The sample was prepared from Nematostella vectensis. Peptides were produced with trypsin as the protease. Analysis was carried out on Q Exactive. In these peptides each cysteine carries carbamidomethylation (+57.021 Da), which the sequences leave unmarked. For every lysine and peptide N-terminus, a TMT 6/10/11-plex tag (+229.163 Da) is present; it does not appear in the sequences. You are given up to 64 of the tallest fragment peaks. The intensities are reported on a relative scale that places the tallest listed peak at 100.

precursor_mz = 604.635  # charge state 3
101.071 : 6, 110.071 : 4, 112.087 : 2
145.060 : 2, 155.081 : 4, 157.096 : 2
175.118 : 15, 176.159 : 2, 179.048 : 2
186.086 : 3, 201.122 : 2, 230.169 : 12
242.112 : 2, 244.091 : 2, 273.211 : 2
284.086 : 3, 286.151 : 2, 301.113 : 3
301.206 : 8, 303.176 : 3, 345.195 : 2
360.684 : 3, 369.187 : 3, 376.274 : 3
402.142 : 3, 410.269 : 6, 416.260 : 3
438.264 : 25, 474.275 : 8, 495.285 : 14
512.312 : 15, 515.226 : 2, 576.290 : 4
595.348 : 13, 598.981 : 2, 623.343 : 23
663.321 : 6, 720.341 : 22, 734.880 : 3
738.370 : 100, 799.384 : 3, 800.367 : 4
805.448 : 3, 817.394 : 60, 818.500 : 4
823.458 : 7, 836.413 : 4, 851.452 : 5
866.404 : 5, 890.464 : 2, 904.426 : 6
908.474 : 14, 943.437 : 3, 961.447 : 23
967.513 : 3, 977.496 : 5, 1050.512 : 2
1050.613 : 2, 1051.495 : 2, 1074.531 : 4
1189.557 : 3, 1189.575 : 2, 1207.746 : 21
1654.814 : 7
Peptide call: AHGQDLGSPGSCIQR
Posterior probability: 0.99
Next best: none close
Calculated mass: 1810.8947 Da; Observed mass: 1810.883 Da; Order taken from the database: none
Assigned peaks: 175.12 -> y1, 303.18 -> y2, 416.26 -> y3, 576.29 -> y4, 663.32 -> y5, 720.34 -> y6, 817.39 -> y7, 904.43 -> y8, 961.45 -> y9, 1074.53 -> y10, 1189.56 -> y11, 301.21 -> b1, 438.26 -> b2, 495.29 -> b3, 623.34 -> b4, 738.37 -> b5, 851.45 -> b6, 908.47 -> b7, 286.15 -> y2-NH3, 799.38 -> y7-H2O, 800.37 -> y7-NH3, 943.44 -> y9-H2O, 360.68 -> b5-H2O 2+, 890.46 -> b7-H2O, 977.50 -> b8-H2O, 273.21 -> a1, 410.27 -> a2, 595.35 -> a4, 823.46 -> a6, 145.06 -> int GS, 155.08 -> int PG, 186.09 -> int GQ, 242.11 -> int GSP, 244.09 -> int QD, 301.11 -> int GQD, 402.14 -> int PGSC, 515.23 -> int PGSCI, 101.07 -> imm Q, 110.07 -> imm H, 112.09 -> imm R-NH3, 230.17 -> intact tag